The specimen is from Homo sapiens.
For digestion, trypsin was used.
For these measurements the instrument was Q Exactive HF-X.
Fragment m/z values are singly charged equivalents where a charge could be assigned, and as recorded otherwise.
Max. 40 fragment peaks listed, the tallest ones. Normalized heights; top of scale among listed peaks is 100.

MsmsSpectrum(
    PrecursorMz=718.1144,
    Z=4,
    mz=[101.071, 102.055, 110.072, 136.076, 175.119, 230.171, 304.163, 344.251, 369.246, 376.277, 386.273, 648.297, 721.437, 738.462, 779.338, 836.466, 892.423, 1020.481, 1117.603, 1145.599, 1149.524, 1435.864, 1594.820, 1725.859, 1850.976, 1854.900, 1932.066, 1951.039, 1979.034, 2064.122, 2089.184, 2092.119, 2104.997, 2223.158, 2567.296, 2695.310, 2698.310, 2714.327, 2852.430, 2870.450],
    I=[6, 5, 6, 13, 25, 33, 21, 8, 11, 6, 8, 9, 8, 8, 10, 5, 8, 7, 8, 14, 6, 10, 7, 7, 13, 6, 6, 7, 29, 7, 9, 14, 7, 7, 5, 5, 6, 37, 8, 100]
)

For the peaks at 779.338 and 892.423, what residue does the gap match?
The match is leucine or isoleucine (L/I): gap 113.085, residue mass 113.084.

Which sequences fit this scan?
[TMT6plex]-RPPWSYEMSK[TMT6plex]EQLMSQEER
Posterior probability: 0.99

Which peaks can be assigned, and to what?
imm. Q (101.071), imm. E (102.055), imm. Y (136.076), y1 (175.119), tag ion (230.171), y2 (304.163), b1 (386.273), y5 (648.297), y6 (779.338), b5-NH3 (836.466), y7 (892.423), y8 (1020.481), a7 (1117.603), b7 (1145.599), y9 (1149.524)